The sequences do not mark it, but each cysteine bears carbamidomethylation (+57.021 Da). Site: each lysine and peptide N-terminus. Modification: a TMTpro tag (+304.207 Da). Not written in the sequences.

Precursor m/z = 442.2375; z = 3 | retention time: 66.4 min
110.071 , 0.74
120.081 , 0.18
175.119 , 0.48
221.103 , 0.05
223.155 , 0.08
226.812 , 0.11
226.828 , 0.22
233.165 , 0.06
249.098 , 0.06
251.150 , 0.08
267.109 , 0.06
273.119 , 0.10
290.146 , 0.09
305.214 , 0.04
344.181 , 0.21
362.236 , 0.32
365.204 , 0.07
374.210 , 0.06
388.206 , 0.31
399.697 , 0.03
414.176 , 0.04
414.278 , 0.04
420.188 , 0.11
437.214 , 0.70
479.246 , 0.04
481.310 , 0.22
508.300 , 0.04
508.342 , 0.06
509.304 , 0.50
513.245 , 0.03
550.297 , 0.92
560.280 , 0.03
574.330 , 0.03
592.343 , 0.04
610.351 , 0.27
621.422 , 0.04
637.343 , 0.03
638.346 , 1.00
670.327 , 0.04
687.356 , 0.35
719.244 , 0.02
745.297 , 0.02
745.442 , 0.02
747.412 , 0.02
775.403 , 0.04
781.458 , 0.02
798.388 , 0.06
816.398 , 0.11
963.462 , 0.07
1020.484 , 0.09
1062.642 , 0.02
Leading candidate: GFEHLFDR
Confidence: confident, 99%
Share of listed intensity explained: 87% | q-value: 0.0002 | From protein: Acriflavin resistance protein (acrF, Q6MPG6) | Protein's organism: Bdellovibrio bacteriovorus | Observed mass: 1323.691 Da
Interpreted peaks:
| m/z | ion |
|---|---|
| 110.071 | imm H |
| 120.081 | imm F |
| 175.119 | y_1 |
| 223.155 | internal-HL-CO |
| 249.098 | internal-EH-H2O |
| 251.150 | internal-HL |
| 267.109 | internal-EH |
| 273.119 | y_2-NH3 |
| 290.146 | y_2 |
| 305.214 | intact tag |
| 344.181 | y_5²⁺ |
| 362.236 | b_1 |
| 388.206 | b_4²⁺ |
| 399.697 | y_6-H2O²⁺ |
| 414.176 | internal-FEH |
| 420.188 | y_3-NH3 |
| 437.214 | y_3 |
| 481.310 | a_2 |
| 509.304 | b_2 |
| 513.245 | internal-HLFD |
| 550.297 | y_4 |
| 610.351 | a_3 |
| 638.346 | b_3 |
| 670.327 | y_5-NH3 |
| 687.356 | y_5 |
| 747.412 | a_4 |
| 775.403 | b_4 |
| 798.388 | y_6-H2O |
| 816.398 | y_6 |
| 963.462 | y_7 |

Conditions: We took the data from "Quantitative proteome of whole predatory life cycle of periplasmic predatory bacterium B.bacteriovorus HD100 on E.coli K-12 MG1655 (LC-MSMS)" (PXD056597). Organism(s): Bdellovibrio bacteriovorus HD100. Sample details: strain: HD100 and K-12 MG1655; material: cell pellet; genotype: wild type; medium: Ca/HEPES buffer. Protease used: trypsin. Source instrument: Orbitrap Fusion Lumos.